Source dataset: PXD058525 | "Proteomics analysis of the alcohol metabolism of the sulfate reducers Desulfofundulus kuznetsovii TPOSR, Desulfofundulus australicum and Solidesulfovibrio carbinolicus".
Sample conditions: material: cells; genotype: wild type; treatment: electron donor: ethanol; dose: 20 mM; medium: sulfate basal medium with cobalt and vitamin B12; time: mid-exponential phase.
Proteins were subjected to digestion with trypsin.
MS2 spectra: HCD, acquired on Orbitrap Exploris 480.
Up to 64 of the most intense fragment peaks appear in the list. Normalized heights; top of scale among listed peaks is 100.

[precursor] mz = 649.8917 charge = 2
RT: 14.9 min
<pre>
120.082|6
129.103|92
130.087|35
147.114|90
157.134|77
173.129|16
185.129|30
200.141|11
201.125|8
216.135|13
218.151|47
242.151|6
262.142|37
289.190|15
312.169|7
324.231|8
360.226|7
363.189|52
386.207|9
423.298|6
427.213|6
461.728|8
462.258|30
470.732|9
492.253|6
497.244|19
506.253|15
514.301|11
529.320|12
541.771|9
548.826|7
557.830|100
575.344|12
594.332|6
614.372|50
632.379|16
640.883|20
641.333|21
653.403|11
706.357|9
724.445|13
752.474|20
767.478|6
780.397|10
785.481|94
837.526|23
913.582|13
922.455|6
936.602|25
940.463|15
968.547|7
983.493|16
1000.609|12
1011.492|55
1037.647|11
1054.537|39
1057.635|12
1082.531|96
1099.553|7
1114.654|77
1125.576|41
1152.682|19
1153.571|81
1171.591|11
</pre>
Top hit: ALGGSKPLIVTDK (confident, 99%)
Modifications: none | Formula: C58H103N15O18 | Calculated mass: 1297.7606 Da | Mass error: +6.4 ppm | Explained intensity: 61% | From protein: L-threonine dehydrogenase (C3Y92_00550, A0A4P6HFU0) | Measured neutral mass: 1297.769 Da
Peaks accounted for: 129.103 [y1-18], 130.087 [y1-17], 147.114 [y1], 157.134 [a2], 185.129 [b2], 216.135 [internal SK], 242.151 [b3], 262.142 [y2], 324.231 [internal PLI], 363.189 [y3], 386.207 [b5], 423.298 [internal PLIV], 462.258 [y4], 514.301 [b6], 529.320 [y10^2], 548.826 [y11-18^2], 557.830 [y11^2], 575.344 [y5], 594.332 [b7-17], 614.372 [y12^2], 640.883 [precursor-18^2], 724.445 [b8], 767.478 [y7-18], 785.481 [y7], 837.526 [b9], 913.582 [y8], 936.602 [b10], 1000.609 [y9], 1037.647 [b11], 1057.635 [y10], 1114.654 [y11], 1152.682 [b12]
Another precursor seems to contribute: SIYRGEFSAAAK, charge 2, m/z 650.34; its peaks: 201.125 [b2], 218.151 [y2], 289.190 [y3], 360.226 [y4], 706.357 [b6], 780.397 [y8], 940.463 [b8], 1011.492 [b9], 1082.531 [b10], 1099.553 [y10], 1153.571 [b11]